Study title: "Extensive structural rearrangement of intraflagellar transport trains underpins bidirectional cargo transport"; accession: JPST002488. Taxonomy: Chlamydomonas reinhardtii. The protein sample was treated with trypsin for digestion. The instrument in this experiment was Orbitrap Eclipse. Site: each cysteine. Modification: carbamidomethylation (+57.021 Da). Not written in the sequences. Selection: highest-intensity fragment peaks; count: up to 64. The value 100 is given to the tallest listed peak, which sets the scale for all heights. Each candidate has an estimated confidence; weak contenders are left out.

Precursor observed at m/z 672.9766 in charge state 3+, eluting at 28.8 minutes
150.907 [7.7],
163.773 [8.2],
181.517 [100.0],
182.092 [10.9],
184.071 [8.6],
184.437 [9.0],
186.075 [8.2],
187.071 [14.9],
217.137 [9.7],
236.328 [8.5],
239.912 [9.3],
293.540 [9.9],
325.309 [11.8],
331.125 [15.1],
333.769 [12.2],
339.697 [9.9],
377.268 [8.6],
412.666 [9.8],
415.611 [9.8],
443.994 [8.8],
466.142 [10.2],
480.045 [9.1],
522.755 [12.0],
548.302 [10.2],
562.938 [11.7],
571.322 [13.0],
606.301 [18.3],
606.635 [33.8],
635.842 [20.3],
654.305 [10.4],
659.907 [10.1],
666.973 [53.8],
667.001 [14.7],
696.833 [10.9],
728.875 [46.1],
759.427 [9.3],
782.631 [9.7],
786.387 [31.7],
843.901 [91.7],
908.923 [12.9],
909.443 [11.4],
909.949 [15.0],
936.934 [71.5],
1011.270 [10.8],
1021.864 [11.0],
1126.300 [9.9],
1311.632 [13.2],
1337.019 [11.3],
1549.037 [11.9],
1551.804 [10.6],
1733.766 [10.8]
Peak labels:
843.901,y14²⁺
936.934,y16²⁺
666.973,parent-H2O³⁺
728.875,y12²⁺
786.387,y13²⁺
635.842,y10²⁺
331.125,b4
571.322,y9²⁺
184.071,b3-H2O
Matches:
1. GSGEDDGEERTQAYYVIK 0.90
Modified residues: none | Molecular formula: C85H129N23O34 | Calculated mass: 2015.9072 Da | Precursor error: +0.4 ppm | Bonds covered: 6 of 17 | Neutral mass: 2015.908 Da